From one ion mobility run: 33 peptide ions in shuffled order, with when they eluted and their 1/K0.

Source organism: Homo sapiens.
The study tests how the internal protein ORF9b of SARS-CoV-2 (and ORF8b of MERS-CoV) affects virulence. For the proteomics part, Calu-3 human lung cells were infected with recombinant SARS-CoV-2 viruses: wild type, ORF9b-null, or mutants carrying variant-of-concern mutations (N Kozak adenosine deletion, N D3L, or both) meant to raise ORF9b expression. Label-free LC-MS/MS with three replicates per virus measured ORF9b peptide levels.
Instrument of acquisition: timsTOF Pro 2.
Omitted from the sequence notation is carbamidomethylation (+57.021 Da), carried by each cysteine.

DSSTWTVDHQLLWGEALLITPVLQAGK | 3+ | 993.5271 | 56.6 min | 1.175
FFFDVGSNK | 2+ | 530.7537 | 39.2 min | 0.865
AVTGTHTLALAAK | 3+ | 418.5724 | 19.0 min | 0.775
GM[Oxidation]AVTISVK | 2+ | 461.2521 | 20.4 min | 0.795
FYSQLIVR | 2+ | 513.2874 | 33.1 min | 0.860
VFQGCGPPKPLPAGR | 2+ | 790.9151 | 22.6 min | 1.053
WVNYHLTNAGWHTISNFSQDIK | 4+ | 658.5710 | 41.4 min | 0.936
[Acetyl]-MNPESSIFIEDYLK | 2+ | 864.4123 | 54.1 min | 1.120
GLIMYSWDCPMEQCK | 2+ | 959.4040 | 43.5 min | 1.148
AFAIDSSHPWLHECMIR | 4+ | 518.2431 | 37.9 min | 0.854
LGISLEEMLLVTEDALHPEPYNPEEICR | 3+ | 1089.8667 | 56.6 min | 1.117
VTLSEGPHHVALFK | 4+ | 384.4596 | 26.6 min | 0.747
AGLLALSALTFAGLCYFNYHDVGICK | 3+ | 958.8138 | 56.1 min | 1.148
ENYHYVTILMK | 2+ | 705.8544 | 33.8 min | 1.013
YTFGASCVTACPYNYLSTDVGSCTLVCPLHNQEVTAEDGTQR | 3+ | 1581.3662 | 46.8 min | 1.317
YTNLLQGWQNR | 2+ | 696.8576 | 37.8 min | 0.979
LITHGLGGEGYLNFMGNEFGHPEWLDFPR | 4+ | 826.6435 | 51.2 min | 1.018
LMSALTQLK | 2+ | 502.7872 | 32.3 min | 0.844
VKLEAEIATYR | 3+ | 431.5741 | 27.1 min | 0.761
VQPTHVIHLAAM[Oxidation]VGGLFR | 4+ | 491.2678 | 40.5 min | 0.768
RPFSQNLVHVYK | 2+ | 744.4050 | 22.3 min | 1.003
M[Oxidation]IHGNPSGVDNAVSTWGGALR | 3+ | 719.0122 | 35.5 min | 0.921
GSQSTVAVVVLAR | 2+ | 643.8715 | 33.3 min | 1.007
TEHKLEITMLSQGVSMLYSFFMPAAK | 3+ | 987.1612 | 56.9 min | 1.041
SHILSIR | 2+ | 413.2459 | 15.9 min | 0.794
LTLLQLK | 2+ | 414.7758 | 37.3 min | 0.792
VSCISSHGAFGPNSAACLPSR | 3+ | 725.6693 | 28.5 min | 0.895
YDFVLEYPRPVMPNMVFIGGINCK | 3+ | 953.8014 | 51.9 min | 1.037
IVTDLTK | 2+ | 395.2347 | 20.0 min | 0.744
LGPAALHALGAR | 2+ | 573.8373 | 27.2 min | 0.915
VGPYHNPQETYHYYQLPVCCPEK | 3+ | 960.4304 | 32.9 min | 1.005
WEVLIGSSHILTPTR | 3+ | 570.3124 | 41.0 min | 0.897
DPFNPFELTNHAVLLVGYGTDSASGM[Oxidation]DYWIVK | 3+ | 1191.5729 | 55.4 min | 1.125